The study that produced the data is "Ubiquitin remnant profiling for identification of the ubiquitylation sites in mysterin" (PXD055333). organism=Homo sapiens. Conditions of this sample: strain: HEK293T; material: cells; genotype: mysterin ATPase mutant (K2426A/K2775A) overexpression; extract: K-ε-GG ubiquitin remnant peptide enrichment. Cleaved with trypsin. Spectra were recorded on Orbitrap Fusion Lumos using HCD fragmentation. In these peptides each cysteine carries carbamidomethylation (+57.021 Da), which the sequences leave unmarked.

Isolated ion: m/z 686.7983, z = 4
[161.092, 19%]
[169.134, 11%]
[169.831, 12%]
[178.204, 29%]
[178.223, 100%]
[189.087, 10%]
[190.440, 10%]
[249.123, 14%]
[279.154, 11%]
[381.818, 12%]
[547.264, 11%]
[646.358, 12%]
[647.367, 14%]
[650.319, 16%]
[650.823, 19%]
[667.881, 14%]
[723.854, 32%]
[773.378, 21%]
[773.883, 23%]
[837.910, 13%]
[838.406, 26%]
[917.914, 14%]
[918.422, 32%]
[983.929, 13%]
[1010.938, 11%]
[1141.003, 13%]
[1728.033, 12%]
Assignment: TSFEDGSGECEVFCK[GG]NHPAPFSK
Certainty: fairly high
Elemental formula: C117H170N32O41S2; Monoisotopic mass: 2743.1643 Da; Mass error: -0.1 ppm; Explained intensity: 36%; Cleavages seen: 8 of 22; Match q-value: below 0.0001; Protein: Heat shock 70 kDa protein 4L (HSPA4L, O95757)
Annotation:
y6: 646.358
y10 2+: 650.319
y11 2+: 723.854
y12 2+: 773.378
y13 2+: 837.910
y14 2+: 917.914
y16 2+: 1010.938
b2: 189.087
a2: 161.092
y10 2+ iso1: 650.823
y12 2+ iso1: 773.883